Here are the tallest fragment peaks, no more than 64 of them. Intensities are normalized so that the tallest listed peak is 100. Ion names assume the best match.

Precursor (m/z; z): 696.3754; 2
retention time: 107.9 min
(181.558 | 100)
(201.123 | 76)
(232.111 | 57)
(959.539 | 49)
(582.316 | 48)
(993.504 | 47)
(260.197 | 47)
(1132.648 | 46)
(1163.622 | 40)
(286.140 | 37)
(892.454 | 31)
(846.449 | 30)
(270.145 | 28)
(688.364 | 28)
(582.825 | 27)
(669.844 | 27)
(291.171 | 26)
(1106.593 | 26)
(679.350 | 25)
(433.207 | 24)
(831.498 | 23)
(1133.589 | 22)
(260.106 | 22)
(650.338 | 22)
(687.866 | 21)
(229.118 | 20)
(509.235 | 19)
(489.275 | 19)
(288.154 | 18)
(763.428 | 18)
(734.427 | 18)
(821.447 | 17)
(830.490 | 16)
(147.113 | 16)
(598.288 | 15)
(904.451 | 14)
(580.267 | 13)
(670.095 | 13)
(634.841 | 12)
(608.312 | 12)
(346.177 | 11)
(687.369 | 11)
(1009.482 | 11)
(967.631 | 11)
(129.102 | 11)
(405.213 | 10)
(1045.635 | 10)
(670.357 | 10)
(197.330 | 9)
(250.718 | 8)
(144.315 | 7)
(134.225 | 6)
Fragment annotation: 147.11 = y1 +K, 260.20 = y2 +L, 846.45 = y7, 959.54 = y8 +L, 1106.59 = y9 +F, 1163.62 = y10 +G, 582.32 = y10^2, 229.12 = b2 +DI, 286.14 = b3 +G, 433.21 = b4 +F, 129.10 = y1-18, 201.12 = a2, 405.21 = a4, 687.37 = parent-18^2, 687.87 = parent-17^2, 688.36 = parent-17^2 iso1
First choice: DIGFLDDLKDLK (confidence 0.99)
Elemental formula: C63H102N14O21
Calculated mass: 1390.7344 Da
Precursor mass error: +1.3 ppm
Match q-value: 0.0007
Protein: tRNA pseudouridine synthase Pus10 (Pus10, Q9D3U0)
Species: Mus musculus
Observed mass: 1390.736 Da
Order not fixed by the main ion series: D1-I2, D6-D10

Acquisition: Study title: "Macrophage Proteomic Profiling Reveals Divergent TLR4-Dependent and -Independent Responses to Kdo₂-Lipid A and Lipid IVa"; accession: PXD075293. The sample was obtained from Mus musculus. Proteins were cut into peptides with trypsin. MS/MS on LTQ Orbitrap Elite, fragmentation by HCD.